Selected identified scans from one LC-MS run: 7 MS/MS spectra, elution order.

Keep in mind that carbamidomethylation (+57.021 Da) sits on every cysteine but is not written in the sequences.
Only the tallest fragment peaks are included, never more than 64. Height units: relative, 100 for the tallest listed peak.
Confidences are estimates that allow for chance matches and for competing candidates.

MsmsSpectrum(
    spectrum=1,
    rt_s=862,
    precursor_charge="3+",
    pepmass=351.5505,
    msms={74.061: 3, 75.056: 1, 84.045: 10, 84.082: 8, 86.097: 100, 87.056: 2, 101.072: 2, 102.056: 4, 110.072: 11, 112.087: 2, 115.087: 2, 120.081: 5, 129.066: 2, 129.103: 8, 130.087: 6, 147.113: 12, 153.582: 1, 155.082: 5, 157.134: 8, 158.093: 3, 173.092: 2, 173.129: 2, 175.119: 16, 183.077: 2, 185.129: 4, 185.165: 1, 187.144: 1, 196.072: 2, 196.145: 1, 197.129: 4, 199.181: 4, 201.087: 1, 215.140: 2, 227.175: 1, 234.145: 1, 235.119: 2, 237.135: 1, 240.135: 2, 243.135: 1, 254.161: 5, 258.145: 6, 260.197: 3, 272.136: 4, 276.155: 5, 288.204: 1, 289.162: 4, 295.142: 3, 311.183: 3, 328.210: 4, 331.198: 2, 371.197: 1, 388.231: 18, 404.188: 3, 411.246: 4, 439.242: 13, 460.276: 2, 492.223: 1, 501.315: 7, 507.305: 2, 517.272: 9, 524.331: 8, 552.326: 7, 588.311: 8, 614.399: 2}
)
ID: RPGQLIVNR (prob. 0.99)
Elemental formula: C45H81N17O12; Theoretical neutral mass: 1051.6251 Da; Precursor neutral mass: 1051.630 Da
Fragment annotation:
175.12 y1
289.16 y2
388.23 y3
501.32 y4
614.40 y5
254.16 b2
311.18 b3
439.24 b4
552.33 b5
158.09 y1-NH3
272.14 y2-NH3
237.14 b2-NH3
411.25 a4
524.33 a5
155.08 int PG
199.18 int LI-CO
227.18 int LI
84.05 immonium Q-NH3
86.10 immonium L/I
87.06 immonium N
101.07 immonium Q
112.09 immonium R-NH3

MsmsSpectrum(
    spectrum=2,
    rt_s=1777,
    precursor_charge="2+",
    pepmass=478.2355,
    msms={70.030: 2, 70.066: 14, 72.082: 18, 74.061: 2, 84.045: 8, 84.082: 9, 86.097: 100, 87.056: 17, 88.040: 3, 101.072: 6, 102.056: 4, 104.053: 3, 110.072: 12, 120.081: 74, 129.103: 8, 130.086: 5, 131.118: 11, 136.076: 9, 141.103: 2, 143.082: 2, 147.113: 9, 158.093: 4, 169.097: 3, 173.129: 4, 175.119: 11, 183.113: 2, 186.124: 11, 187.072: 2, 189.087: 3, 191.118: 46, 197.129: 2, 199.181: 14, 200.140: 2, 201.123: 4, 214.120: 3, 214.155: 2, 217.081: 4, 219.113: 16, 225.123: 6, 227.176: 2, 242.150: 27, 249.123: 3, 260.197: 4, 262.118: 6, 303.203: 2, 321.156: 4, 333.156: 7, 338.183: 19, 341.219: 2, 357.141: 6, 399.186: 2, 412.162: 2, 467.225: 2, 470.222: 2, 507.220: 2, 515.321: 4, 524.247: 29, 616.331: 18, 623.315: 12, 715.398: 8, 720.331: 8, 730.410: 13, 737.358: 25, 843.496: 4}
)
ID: AFNVGEYR (prob. 0.99)
Elemental formula: C43H62N12O13; Theoretical neutral mass: 954.4559 Da; Precursor neutral mass: 954.456 Da
Fragment annotation:
175.12 y1
338.18 y2
467.23 y3
524.25 y4
623.32 y5
737.36 y6
219.11 b2
333.16 b3
158.09 y1-NH3
321.16 y2-NH3
507.22 y4-NH3
720.33 y6-NH3
191.12 a2
186.12 int NV-CO
187.07 int GE
214.12 int NV
262.12 int FN
72.08 immonium V
84.05 immonium E-H2O
87.06 immonium N
102.06 immonium E
120.08 immonium F
136.08 immonium Y

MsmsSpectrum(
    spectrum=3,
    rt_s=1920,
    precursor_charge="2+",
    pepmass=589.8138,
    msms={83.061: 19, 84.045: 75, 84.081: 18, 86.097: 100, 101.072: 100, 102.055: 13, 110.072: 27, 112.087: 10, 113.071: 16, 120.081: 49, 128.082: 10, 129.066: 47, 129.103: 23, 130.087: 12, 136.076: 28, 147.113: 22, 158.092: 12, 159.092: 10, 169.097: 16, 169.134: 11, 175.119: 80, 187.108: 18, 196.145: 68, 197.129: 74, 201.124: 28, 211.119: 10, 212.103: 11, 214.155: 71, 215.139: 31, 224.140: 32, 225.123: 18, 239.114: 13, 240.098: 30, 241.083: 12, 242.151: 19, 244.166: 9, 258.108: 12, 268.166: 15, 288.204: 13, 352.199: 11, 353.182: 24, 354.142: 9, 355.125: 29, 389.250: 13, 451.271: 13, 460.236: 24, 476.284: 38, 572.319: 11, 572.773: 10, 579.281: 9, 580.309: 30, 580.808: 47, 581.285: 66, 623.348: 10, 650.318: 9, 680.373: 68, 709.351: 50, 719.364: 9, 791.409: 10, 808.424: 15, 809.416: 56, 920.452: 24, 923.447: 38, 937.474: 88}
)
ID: QIQEGFSTLR (prob. 0.99)
Elemental formula: C51H83N15O17; Theoretical neutral mass: 1177.6091 Da; Precursor neutral mass: 1177.613 Da
Fragment annotation:
175.12 y1
288.20 y2
389.25 y3
476.28 y4
623.35 y5
680.37 y6
809.42 y7
937.47 y8
242.15 b2
158.09 y1-NH3
791.41 y7-H2O
920.45 y8-NH3
460.24 y8-H2O^2
224.14 b2-H2O
225.12 b2-NH3
352.20 b3-H2O
353.18 b3-NH3
101.07 a1
214.16 a2
580.81 parent-H2O^2
197.13 int TL-H2O
215.14 int TL
240.10 int QE-H2O
258.11 int QE
84.05 immonium E-H2O
86.10 immonium L/I
102.06 immonium E
112.09 immonium R-NH3
120.08 immonium F

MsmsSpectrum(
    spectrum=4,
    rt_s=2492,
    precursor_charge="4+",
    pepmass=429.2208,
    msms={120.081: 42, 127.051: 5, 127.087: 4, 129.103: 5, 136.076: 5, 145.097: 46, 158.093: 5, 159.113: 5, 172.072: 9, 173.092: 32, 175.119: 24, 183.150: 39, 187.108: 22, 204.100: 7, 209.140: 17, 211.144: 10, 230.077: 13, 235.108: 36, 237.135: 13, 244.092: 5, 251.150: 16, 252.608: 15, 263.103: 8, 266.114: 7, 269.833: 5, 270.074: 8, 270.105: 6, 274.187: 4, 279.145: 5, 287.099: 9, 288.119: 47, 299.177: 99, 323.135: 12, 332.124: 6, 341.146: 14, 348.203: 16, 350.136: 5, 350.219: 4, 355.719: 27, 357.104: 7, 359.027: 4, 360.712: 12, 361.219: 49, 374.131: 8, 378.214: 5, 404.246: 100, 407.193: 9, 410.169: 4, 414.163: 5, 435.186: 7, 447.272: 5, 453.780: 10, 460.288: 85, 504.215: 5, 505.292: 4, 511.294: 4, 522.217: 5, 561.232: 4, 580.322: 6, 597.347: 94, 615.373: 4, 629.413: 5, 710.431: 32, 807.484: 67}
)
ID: TADFSGNDVPLHVSVR (prob. 0.99)
Elemental formula: C74H116N22O25; Theoretical neutral mass: 1712.8482 Da; Precursor neutral mass: 1712.854 Da
Fragment annotation:
175.12 y1
274.19 y2
361.22 y3
460.29 y4
597.35 y5
299.18 y5^2
710.43 y6
355.72 y6^2
807.48 y7
404.25 y7^2
269.83 y7^3
453.78 y8^2
511.29 y9^2
173.09 b2
288.12 b3
435.19 b4
522.22 b5
158.09 y1-NH3
580.32 y5-NH3
270.11 b3-H2O
561.23 b6-H2O
145.10 a2
407.19 a4
159.11 int VS-CO
172.07 int GN
183.15 int PL-CO
187.11 int VS
209.14 int HV-CO
211.14 int PL
230.08 int ND
235.11 int FS
237.14 int HV
251.15 int LH
263.10 int DF
287.10 int GND
332.12 int DFS-H2O
348.20 int PLH
350.14 int DFS
350.22 int LHV
374.13 int SGND
447.27 int VPLH
120.08 immonium F

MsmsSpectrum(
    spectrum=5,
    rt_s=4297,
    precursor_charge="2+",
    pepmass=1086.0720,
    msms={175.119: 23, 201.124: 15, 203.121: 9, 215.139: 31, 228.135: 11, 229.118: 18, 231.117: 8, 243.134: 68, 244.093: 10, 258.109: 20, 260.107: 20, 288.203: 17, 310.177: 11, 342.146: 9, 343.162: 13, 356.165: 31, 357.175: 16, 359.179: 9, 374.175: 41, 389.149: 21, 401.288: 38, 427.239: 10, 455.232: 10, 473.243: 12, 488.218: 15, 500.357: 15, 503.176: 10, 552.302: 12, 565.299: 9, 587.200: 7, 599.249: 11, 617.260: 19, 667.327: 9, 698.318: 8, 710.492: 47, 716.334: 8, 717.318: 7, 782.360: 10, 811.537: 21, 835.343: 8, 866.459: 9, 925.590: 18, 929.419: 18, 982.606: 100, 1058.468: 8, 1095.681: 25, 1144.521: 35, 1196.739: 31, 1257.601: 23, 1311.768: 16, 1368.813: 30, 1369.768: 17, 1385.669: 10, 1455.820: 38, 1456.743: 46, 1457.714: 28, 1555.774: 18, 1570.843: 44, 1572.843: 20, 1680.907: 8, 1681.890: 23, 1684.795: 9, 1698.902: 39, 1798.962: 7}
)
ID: ELMVQDSGDTIGNTPLVLLR (prob. 0.99)
Elemental formula: C93H159N25O32S; Theoretical neutral mass: 2170.1304 Da; Precursor neutral mass: 2170.129 Da
Fragment annotation:
175.12 y1
288.20 y2
401.29 y3
500.36 y4
710.49 y6
811.54 y7
925.59 y8
982.61 y9
1095.68 y10
1196.74 y11
1311.77 y12
1455.82 y14
1570.84 y15
1698.90 y16
243.13 b2
374.18 b3
473.24 b4
716.33 b6
1680.91 y16-H2O
1681.89 y16-NH3
356.17 b3-H2O
455.23 b4-H2O
698.32 b6-H2O
215.14 a2
203.12 int MV-CO
228.14 int VQ
231.12 int MV
244.09 int QD
343.16 int VQD
Probably mixed in: EVMQEVAQLSQFDDELYK/2 at m/z 1086.51, with b2 229.12, y2 310.18, b4 488.22, y4 552.30, b5 617.26, y5 667.33, y6 782.36, y9 1144.52, y10 1257.60, y11 1385.67, y13 1555.77

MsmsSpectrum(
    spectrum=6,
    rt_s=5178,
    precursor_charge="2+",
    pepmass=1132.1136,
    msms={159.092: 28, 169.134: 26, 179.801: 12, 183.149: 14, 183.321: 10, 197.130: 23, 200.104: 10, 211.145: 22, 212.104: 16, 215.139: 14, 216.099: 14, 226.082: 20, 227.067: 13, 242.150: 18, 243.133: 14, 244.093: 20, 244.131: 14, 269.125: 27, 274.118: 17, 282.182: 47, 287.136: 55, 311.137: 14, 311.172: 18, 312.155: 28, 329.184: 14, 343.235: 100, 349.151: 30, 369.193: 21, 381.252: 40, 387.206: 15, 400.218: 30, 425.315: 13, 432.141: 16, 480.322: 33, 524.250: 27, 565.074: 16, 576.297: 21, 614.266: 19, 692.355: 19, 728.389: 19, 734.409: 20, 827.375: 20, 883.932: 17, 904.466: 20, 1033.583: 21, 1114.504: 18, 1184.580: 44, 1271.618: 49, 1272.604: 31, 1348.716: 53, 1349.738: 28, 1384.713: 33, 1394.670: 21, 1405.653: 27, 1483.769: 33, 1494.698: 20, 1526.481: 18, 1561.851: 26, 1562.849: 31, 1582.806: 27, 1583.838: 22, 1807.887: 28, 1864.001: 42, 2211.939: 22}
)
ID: ASQIPLAVVISPFASLTEYEK (prob. 0.90)
Elemental formula: C105H167N23O32; Theoretical neutral mass: 2262.2148 Da; Precursor neutral mass: 2262.213 Da
Fragment annotation:
1184.58 y10
1271.62 y11
1384.71 y12
1483.77 y13
1864.00 y17
287.14 b3
400.22 b4
269.13 b3-H2O
282.18 int PLA
311.17 int SQI-H2O
329.18 int SQI
381.25 int PLAV

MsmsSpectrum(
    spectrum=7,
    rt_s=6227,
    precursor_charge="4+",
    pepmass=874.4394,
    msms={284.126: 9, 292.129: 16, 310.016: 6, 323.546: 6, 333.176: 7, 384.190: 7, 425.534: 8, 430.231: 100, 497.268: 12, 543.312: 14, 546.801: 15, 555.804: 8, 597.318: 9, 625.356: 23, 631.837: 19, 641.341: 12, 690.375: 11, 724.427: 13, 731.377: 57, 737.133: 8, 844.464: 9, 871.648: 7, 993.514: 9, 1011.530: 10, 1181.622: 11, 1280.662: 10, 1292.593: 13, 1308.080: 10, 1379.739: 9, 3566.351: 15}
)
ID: VPDSLIVADTVTSVYQISQSVGCCAIGMIPDAK (prob. 0.90)
Elemental formula: C150H248N38O51S3; Theoretical neutral mass: 3493.7143 Da; Precursor neutral mass: 3493.728 Da
Fragment annotation:
333.18 y3
430.23 y4
543.31 y5
731.38 y7
844.46 y8
1292.59 y12
625.36 b6
724.43 b7
1011.53 b10
993.51 b10-H2O
1280.66 b13-H2O
1379.74 b14-H2O
284.13 int PDA
292.13 int YQ

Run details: For digestion, trypsin was used. Fragmentation used: HCD.